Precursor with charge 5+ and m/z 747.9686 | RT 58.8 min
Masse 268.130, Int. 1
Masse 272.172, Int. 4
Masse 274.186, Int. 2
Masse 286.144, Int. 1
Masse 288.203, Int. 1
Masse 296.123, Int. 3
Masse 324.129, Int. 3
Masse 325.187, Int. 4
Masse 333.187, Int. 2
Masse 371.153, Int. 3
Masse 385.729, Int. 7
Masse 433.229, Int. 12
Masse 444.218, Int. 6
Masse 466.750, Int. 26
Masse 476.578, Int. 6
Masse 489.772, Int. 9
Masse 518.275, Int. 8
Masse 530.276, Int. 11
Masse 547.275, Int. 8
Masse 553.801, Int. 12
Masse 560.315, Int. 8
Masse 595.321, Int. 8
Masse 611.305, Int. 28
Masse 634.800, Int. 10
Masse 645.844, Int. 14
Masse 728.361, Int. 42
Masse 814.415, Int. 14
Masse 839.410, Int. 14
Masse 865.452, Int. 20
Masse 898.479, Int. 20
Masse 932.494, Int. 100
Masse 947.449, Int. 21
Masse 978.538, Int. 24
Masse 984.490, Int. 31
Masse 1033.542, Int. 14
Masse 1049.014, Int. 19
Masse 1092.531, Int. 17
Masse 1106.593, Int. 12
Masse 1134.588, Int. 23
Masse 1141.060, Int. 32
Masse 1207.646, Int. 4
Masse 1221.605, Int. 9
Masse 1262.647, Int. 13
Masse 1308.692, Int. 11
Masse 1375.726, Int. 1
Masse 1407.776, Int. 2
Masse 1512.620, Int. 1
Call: REMLPGTLHGEPHPSEGPWGTPREDMAPLNLSAR
Reliability: 90%
Alternatives: n/a
PTMs: none
Elemental formula: C161H251N49O50S2
Share of listed intensity explained: 41%
Cleavages seen: 12 of 33
Source protein: Protein Wiz (Wiz, O88286)
Residues: 1220-1253
Species: Mus musculus
Observed mass: 3734.807 Da
Labelled peaks: y3 = 333.187 | y5 = 560.315 | y7++ = 385.729 | y15++ = 814.415 | y18++ = 984.490 | y19++ = 1049.014 | y20++ = 1092.531 | y21++ = 1141.060 | b4 = 530.276 | b8 = 898.479 | b9++ = 518.275 | b11 = 1221.605 | b11++ = 611.305 | b13++ = 728.361 | b15+++ = 547.275 | int(HGE) = 324.129 | int(PLN) = 325.187 | int(PSEG) = 371.153
Probable co-eluting peptide: TEGRPPNILQTTPQNTGFLR, 3+, precursor 747.40. Ions: y2 = 288.203 | b4 = 444.218 | b8 = 865.452 | y8 = 932.494 | b9 = 978.538 | y9 = 1033.542 | b10 = 1106.593 | y10 = 1134.588 | b11 = 1207.646 | y11 = 1262.647 | b12 = 1308.692 | y12 = 1375.726

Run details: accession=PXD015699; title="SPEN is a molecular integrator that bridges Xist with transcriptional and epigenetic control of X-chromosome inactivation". The sample is from Mus musculus. Experimental condition: material: nuclear extract; extract: GFP-trap immunoprecipitate. Protease: trypsin. MS2 spectra: HCD, acquired on Q Exactive HF-X.